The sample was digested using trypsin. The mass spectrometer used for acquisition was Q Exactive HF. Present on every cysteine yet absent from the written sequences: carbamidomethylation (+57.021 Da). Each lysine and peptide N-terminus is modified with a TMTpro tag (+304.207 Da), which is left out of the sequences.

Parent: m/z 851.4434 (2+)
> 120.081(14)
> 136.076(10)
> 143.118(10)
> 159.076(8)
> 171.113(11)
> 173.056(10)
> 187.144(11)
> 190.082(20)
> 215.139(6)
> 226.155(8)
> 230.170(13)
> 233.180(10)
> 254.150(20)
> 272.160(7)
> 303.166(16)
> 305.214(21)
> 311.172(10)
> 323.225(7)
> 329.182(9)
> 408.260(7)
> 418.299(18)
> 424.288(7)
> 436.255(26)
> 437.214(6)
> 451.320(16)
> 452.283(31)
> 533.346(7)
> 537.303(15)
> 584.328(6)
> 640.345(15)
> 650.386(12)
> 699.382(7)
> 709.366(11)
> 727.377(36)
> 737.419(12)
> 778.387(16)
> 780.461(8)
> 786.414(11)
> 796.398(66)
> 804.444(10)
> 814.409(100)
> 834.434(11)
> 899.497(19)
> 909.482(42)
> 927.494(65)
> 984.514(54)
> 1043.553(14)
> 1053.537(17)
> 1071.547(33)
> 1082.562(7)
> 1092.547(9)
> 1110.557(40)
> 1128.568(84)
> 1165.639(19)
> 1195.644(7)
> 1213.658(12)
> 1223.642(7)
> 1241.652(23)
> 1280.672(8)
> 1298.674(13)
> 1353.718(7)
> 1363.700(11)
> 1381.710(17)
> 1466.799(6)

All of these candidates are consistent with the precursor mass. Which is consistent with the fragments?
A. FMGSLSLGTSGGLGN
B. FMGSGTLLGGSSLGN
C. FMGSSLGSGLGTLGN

Choice C, FMGSSLGSGLGTLGN.

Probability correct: 99%
What each peak is:
y_2+	190.082
y_3+	303.166
b_1+	452.283
b_3+	640.345
b_4+	727.377
b_5+	814.409
b_6+	927.494
b_7+	984.514
b_8+	1071.547
b_9+	1128.568
b_10+	1241.652
b_11+	1298.674
y_2-NH3+	173.056
b_4-H2O+	709.366
b_5-H2O+	796.398
b_6-H2O+	909.482
b_8-H2O+	1053.537
b_9-H2O+	1110.557
b_10-H2O+	1223.642
b_11-H2O+	1280.672
b_12-H2O+	1381.710
a_1+	424.288
a_4+	699.382
a_5+	786.414
a_6+	899.497
a_8+	1043.553
a_10+	1213.658
int. LG-CO	143.118
int. GT	159.076
int. LG	171.113
int. TL-CO	187.144
int. TL	215.139
int. LGT-H2O	254.150
int. LGT	272.160
int. GLGT	329.182
immonium F	120.081
cleaved tag	305.214